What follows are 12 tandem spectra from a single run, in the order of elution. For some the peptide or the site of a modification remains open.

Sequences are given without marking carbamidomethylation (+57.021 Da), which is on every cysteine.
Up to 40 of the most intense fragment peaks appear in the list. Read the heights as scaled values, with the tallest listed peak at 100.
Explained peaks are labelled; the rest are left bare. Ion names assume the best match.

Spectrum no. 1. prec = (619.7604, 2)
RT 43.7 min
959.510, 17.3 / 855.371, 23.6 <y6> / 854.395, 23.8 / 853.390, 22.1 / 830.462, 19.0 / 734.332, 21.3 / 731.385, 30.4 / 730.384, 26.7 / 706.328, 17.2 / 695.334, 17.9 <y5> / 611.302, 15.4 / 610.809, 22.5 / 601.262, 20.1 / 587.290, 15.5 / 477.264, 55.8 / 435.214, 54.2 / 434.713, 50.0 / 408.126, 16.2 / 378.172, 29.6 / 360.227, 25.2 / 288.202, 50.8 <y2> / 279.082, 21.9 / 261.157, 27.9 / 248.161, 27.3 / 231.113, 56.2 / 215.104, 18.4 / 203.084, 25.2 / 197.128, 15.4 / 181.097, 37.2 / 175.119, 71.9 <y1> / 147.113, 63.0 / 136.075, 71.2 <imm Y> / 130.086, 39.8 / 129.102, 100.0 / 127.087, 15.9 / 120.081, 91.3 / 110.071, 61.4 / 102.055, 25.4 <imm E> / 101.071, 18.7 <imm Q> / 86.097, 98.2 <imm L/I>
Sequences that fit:
1) [Delta:H(2)C(2)]-NDQCYEDIR (tentative, 45%)

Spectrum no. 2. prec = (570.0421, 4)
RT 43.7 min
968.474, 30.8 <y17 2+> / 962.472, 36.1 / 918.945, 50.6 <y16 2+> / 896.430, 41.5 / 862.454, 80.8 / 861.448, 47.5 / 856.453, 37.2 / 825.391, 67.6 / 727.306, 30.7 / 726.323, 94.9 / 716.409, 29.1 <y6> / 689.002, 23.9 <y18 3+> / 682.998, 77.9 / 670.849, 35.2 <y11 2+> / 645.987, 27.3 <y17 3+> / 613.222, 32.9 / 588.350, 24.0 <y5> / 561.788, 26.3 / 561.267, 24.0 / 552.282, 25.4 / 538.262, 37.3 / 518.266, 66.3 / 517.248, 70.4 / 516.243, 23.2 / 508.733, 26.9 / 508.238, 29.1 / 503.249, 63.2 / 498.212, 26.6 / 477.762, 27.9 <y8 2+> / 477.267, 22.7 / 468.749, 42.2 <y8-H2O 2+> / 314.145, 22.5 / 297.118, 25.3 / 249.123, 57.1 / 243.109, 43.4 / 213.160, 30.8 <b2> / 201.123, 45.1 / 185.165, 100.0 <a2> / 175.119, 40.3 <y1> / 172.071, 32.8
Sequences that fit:
1) LVEVN[Ammonia-loss]GENVEKETHQQVVSR (doubtful, 20%)
2) LVEVNGEN[Ammonia-loss]VEKETHQQVVSR (doubtful, 20%)

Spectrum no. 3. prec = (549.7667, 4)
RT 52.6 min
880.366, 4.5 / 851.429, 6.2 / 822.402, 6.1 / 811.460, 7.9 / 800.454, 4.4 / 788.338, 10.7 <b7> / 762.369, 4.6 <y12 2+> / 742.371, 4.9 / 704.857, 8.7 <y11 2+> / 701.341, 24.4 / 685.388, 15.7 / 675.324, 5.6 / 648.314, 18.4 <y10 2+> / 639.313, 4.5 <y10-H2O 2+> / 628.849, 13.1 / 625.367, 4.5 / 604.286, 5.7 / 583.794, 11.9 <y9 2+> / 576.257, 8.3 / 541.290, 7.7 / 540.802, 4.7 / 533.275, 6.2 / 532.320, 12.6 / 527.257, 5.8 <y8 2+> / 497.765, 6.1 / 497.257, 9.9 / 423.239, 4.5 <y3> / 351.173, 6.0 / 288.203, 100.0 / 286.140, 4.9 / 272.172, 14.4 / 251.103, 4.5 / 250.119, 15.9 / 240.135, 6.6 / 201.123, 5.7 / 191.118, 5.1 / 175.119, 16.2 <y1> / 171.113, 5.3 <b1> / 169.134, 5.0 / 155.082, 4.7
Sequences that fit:
1) [Acetyl]-KGESQTDIEITREEDFTR (doubtful, 35%)

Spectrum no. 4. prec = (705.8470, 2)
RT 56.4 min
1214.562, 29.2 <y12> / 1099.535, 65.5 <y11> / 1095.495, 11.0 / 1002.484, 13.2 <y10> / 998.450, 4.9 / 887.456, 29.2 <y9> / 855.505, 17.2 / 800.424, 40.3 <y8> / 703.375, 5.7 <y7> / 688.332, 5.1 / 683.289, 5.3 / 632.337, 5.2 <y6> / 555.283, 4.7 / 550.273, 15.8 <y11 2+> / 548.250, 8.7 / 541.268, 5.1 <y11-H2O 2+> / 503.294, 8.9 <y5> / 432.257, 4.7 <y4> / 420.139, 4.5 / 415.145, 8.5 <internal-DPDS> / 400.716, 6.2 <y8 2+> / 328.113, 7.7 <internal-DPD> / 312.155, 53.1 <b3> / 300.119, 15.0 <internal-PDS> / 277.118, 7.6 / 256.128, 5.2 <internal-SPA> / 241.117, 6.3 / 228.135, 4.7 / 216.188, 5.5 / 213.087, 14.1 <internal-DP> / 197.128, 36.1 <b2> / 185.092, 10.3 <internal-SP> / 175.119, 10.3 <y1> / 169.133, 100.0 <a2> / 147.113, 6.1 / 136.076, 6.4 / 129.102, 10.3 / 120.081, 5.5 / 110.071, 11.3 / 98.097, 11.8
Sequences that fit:
1) [Delta:H(2)C(2)]-AVDPDSPAEASGLR (fairly confident, 85%)
Error: +0.5 ppm

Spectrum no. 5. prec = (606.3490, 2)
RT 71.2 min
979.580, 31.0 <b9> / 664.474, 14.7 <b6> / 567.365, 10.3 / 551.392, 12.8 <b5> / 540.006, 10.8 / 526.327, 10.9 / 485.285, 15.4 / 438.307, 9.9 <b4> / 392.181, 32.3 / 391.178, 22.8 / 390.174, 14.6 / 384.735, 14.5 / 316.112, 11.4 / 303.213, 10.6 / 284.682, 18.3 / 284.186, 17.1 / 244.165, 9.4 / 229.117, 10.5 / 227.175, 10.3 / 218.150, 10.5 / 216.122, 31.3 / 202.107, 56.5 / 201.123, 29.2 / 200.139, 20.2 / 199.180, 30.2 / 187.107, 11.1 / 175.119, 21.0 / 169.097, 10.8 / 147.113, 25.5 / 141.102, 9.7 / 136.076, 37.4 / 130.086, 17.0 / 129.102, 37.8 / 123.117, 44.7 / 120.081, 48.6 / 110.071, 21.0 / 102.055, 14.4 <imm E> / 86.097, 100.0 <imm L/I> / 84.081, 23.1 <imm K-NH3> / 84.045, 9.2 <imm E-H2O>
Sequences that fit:
1) KPLVIIAEDVD (leaning, 75%)

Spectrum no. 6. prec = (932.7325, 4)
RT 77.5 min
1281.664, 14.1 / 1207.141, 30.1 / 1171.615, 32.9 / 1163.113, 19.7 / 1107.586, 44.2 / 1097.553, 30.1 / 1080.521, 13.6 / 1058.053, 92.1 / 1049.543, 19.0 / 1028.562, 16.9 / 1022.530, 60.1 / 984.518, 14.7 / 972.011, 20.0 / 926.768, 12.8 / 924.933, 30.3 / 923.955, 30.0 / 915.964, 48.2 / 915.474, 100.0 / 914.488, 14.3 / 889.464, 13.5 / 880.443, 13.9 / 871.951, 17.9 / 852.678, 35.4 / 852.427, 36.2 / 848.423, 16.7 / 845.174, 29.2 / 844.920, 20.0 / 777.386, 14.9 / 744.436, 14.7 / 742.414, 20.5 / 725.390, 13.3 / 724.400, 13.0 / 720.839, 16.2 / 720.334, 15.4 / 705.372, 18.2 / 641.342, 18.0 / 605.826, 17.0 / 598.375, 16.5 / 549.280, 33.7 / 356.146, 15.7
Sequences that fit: no peptide assigned

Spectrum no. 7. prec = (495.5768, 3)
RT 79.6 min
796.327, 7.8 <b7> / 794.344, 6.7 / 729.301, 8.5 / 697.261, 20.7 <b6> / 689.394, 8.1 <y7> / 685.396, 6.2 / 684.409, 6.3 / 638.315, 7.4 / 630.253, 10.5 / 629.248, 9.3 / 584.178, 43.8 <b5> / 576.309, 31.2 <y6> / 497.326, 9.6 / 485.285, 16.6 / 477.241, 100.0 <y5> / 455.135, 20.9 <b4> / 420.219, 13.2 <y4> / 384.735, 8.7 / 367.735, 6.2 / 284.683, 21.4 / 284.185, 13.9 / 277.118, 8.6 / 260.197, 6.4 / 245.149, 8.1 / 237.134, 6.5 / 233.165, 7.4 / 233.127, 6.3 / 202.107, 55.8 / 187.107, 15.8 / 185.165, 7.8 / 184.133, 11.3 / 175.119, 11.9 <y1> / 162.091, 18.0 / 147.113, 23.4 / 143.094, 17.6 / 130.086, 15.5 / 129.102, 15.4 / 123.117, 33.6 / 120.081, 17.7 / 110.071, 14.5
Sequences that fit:
1) SDIDEIVLVGGSTR with an aluminium ion in place of three protons (+23.958 Da); the site is not settled (fairly confident, 90%)

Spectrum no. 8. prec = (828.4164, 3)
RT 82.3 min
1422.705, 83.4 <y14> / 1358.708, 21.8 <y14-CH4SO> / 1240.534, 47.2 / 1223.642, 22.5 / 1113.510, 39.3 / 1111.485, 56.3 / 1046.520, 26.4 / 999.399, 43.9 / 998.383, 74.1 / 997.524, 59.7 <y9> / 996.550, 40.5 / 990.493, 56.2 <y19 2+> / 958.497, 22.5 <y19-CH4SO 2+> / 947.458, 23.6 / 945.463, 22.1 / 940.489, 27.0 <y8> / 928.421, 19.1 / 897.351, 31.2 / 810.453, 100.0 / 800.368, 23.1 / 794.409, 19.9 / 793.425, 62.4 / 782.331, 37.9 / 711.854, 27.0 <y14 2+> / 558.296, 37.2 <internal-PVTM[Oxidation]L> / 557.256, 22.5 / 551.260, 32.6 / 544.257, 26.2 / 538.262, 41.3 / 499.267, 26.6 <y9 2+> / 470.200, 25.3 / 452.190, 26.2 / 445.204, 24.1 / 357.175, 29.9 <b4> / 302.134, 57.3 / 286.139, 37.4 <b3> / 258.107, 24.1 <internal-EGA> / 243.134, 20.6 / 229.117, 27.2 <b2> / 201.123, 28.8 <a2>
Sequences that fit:
1) VEGAFPVTM[Oxidation]LPGDGVGPELM[Oxidation]HAVK (doubtful, 35%)

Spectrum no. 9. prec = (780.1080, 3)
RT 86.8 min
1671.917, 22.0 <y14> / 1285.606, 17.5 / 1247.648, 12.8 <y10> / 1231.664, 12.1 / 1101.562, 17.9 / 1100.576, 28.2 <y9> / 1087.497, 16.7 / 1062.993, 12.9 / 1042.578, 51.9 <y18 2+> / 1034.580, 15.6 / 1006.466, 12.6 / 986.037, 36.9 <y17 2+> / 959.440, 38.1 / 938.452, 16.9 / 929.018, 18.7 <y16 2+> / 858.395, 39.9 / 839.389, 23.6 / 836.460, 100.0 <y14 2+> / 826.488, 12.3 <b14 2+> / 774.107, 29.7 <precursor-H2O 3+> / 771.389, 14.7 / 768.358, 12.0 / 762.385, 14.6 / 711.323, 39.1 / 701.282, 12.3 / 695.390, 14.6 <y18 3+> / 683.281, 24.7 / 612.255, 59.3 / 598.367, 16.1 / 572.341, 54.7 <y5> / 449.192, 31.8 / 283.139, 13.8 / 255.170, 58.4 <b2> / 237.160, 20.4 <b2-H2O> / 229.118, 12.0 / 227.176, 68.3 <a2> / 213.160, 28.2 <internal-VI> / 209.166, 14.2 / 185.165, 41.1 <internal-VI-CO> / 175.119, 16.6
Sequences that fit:
1) [Acetyl]-LVINGKPITIFQERDPTNIK (doubtful, 35%)

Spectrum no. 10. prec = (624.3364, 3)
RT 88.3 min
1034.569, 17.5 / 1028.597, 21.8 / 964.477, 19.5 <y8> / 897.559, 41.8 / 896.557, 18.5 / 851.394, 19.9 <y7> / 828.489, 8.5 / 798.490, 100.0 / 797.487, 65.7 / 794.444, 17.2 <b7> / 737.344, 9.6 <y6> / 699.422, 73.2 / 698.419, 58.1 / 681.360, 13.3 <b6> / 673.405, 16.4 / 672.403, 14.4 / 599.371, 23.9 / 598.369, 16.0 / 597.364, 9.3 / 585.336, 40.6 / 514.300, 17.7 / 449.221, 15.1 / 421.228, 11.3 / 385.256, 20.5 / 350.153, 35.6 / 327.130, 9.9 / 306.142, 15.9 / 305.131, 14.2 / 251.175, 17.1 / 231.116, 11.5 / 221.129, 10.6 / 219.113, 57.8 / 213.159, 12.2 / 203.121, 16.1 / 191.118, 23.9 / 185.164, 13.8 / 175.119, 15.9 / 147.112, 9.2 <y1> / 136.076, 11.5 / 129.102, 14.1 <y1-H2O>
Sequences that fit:
1) [Delta:H(2)C(2)]-DLKPSNLLINTTCDLK (doubtful, 30%)
2) [Delta:H(2)C(2)]-DLKPSNLLLNTTCDLK (doubtful, 5%)

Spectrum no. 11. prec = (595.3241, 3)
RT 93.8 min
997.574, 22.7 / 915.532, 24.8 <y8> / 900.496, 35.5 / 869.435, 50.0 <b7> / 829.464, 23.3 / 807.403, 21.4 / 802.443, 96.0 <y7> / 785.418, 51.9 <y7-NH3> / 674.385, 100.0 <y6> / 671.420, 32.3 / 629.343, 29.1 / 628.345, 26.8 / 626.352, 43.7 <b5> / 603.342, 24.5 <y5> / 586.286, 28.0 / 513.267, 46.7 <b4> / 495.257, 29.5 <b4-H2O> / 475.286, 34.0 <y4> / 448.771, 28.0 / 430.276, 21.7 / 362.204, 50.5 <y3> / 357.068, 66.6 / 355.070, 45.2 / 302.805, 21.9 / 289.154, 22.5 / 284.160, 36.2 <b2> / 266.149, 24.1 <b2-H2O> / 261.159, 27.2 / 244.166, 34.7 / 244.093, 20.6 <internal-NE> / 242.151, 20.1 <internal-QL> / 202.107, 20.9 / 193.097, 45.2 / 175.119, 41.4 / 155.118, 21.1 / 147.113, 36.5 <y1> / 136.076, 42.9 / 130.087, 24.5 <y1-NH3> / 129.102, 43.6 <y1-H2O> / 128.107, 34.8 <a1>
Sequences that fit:
1) [Acetyl]-LQTQLNELQAQLSQK (fairly confident, 90%)
Error: +1.6 ppm

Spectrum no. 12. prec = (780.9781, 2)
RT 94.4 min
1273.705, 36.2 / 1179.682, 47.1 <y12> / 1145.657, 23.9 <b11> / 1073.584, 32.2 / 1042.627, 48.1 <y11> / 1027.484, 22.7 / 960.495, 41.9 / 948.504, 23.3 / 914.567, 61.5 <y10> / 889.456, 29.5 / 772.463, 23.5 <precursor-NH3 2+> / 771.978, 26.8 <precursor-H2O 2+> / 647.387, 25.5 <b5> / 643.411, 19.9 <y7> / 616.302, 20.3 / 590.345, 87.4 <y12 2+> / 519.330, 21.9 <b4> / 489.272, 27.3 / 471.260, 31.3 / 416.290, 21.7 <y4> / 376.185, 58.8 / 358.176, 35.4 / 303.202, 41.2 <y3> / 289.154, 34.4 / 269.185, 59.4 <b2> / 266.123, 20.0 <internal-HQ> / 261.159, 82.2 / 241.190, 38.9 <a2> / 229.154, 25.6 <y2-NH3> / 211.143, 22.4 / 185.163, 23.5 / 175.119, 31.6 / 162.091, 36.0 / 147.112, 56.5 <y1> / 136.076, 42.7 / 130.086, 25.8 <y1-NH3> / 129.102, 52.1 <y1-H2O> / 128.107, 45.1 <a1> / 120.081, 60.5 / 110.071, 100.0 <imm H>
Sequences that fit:
1) [Acetyl]-LLIHQSLAGGIIGVK (leaning, 70%)

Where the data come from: The sample was prepared from Mus musculus. Recorded for this sample: strain: C57BL/6; material: jejunum enterocytes. The peptides come from proteins digested with trypsin. Dissociation method: HCD.